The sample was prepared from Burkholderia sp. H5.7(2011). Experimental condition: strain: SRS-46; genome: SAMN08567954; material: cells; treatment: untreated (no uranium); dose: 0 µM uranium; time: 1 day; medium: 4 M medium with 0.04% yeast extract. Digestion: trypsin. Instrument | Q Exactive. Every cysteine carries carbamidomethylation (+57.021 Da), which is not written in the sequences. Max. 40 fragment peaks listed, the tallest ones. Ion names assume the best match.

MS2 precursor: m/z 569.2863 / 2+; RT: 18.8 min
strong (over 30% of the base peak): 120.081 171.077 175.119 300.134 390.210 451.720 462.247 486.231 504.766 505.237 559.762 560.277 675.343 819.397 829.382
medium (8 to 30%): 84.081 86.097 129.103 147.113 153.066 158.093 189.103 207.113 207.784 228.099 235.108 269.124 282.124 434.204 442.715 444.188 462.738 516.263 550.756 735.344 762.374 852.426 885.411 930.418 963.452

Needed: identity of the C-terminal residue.
Arginine, symbol R.

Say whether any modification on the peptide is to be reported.
Modifications to report: none.

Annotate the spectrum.
175.119 y(1) +R
852.426 y(7)
504.766 y(8)^2 +R
735.344 b(6)
963.452 b(8) +VE
158.093 y(1)-NH3
269.124 b(2)-NH3
560.277 precursor-H2O^2

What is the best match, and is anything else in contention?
{"ERGTQYVER": "very high, 99%"}

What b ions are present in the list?
b6 and b8.

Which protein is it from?
Poly(3-hydroxyalkanoate) synthetase (NCTC10661_06886, A0AAE8T777, Burkholderia cepacia), residues 84 to 92; it is shared, with other genes numbering 5.

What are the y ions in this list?
y1, y7 and y8.

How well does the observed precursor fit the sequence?
A theoretical m/z of 569.2860 puts the error at +0.5 ppm.